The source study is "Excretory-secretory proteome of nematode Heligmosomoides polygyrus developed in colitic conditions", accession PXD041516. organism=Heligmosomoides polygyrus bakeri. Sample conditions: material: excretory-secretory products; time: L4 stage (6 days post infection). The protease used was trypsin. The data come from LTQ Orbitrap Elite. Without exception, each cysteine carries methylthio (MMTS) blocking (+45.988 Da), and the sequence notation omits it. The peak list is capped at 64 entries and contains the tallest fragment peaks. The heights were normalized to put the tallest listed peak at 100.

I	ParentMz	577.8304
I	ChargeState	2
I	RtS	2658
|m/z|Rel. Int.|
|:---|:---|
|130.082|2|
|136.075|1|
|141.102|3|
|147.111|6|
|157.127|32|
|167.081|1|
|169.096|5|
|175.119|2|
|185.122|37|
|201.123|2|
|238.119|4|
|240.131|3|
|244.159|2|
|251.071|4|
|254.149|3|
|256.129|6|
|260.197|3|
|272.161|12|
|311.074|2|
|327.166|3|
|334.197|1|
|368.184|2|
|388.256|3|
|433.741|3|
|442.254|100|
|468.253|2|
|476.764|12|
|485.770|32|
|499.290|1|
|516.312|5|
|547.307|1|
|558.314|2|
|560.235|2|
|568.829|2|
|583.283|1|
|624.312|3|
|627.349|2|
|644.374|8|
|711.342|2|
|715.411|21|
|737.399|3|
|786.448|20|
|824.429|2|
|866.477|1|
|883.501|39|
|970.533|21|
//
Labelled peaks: y1 +K 147.111 | y2 +L 260.197 | y3 +Q 388.256 | y4 +Q 516.312 | y5 +Q 644.374 | y6 +A 715.411 | y7 +A 786.448 | y8 +P 883.501 | y8²⁺ 442.254 | y9 +S 970.533 | y9²⁺ 485.770 | b3 +ALS 272.161 | y4-NH3 499.290 | y5-NH3 627.349 | y8-NH3 866.477 | y8-NH3²⁺ 433.741 | y9-H2O²⁺ 476.764 | b3-H2O 254.149 | precursor-H2O²⁺ 568.829 | int PA-CO 141.102 | int PA 169.096 | int LS 201.123 | int SPA-H2O 238.119 | int SPA 256.129 | int SPAA 327.166 | int PAAQQQ 624.312
First choice: ALSPAAQQQLK
Posterior probability: 99%
Chemical formula: C50H87N15O16
Precursor mass error: +0.6 ppm
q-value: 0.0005